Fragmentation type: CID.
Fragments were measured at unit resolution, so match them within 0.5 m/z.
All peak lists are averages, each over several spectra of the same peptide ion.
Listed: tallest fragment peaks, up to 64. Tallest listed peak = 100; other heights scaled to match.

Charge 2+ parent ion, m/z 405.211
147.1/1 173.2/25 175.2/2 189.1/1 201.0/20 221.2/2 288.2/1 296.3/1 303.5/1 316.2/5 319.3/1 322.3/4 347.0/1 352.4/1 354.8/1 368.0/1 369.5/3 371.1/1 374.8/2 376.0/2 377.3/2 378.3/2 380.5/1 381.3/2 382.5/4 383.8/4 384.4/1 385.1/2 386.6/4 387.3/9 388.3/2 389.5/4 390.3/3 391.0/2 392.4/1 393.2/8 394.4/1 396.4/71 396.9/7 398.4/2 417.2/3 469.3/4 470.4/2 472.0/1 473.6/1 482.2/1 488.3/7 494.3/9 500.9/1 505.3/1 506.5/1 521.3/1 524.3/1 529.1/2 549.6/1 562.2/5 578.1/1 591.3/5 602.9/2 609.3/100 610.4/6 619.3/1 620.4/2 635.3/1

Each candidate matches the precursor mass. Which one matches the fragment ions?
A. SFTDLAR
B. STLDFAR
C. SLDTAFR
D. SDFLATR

(C)

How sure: 95%
Matched peaks: y2 322.3, y3 393.2, y4 494.3, y5 609.3, b2 201.0, b3 316.2, b4 417.2, b5 488.3, y5-H2O 591.3, a2 173.2, precursor-H2O++ 396.4, y3 isotope 394.4, y5 isotope 610.4